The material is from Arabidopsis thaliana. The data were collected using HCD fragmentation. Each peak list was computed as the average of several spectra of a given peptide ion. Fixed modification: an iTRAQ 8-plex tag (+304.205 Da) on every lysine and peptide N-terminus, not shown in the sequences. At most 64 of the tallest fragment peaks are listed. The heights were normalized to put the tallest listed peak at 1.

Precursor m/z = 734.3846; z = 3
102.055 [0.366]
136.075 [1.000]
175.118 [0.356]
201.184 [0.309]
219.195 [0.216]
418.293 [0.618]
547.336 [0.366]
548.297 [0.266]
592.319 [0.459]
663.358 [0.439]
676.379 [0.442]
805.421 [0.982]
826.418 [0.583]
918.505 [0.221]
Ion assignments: immonium E = 102.055, immonium Y = 136.075, y1 = 175.118, b1 = 418.293, b2 = 547.336, y5 = 592.319, y6 = 663.358, b3 = 676.379, b4 = 805.421, y7 = 826.418, b5 = 918.505
First choice: IEEELGSEAIYAGVNFR [99%]
Molecular formula: C91[13C]7H153N24[15N]O32
Matched intensity: 88%
From protein: Bifunctional enolase 2/transcriptional activator (ENO2, P25696)